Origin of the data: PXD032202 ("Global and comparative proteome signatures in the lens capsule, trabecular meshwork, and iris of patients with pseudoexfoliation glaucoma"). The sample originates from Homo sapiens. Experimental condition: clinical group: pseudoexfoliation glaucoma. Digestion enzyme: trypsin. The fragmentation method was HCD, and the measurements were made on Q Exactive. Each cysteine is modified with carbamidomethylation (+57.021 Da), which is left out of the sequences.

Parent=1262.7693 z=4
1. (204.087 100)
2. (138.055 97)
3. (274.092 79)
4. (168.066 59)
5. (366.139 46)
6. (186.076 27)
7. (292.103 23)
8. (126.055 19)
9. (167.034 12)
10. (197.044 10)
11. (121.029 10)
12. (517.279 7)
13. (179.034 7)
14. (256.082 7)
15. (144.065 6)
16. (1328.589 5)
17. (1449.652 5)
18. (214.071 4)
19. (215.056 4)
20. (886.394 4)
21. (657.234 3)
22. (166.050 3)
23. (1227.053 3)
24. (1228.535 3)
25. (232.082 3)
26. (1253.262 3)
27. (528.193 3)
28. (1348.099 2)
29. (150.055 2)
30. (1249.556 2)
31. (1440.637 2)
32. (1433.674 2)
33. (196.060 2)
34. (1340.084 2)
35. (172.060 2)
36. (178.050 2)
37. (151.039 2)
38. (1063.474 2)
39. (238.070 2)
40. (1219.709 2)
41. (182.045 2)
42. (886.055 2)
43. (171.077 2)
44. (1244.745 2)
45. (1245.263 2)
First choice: ELPGVCNETMMALWEECKPCLK, glycosylated (about 2353 Da of glycan, composition uncertain)
How sure: 90%
Assignments: 517.279 -> y4 | 1063.474 -> y8 | 1249.556 -> y9 +W | 1433.674 -> y11 +AL | 1227.053 -> y20^2+ | 138.055 -> HexNAc fragment oxonium | 144.065 -> HexNAc fragment oxonium | 168.066 -> HexNAc-2H2O oxonium | 186.076 -> HexNAc-H2O oxonium | 204.087 -> HexNAc oxonium | 366.139 -> HexHexNAc oxonium | 528.193 -> Hex2HexNAc oxonium | 1348.099 -> Y0^2+ | 1449.652 -> Y1^2+